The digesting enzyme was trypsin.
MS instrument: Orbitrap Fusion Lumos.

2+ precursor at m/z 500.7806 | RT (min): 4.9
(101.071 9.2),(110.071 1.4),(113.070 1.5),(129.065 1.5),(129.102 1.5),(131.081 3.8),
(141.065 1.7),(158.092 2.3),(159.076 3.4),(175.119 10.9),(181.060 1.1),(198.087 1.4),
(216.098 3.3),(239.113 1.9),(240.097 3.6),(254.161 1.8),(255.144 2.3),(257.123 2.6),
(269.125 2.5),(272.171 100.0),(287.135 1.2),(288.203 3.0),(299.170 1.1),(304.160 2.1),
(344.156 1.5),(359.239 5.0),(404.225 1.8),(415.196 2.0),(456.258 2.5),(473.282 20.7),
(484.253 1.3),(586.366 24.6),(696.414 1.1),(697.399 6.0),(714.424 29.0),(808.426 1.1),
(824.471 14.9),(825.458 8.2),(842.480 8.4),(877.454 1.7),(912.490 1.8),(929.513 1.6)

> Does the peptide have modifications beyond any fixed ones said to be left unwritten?
Negative.

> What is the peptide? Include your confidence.
ASQQINALR
Conf.: secure

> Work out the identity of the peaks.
{"714.424": "y6", "586.366": "y5", "473.282": "y4", "175.119": "y1", "101.071": "immonium Q", "842.480": "y7", "825.458": "y7-NH3", "697.399": "y6-NH3", "359.239": "y3", "131.081": "a2", "159.076": "b2", "216.098": "int(SQ)", "288.203": "y2", "257.123": "int(QQ)", "456.258": "y4-NH3", "269.125": "b3-H2O", "158.092": "y1-NH3", "415.196": "b4", "912.490": "y8-NH3", "141.065": "b2-H2O", "929.513": "y8", "344.156": "int(SQQ)", "198.087": "int(SQ-H2O)", "484.253": "int(QQIN)", "287.135": "b3", "808.426": "b8-H2O", "299.170": "int(INA)"}

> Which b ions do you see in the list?
b2, b3 and b4.

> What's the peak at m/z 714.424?
m/z 714.424 is identified as y6, representing the last 6 residues (QINALR), charge 1+.

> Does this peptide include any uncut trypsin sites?
None present.

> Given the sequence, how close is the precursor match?
Theoretical m/z 500.7803; mass error +0.5 ppm.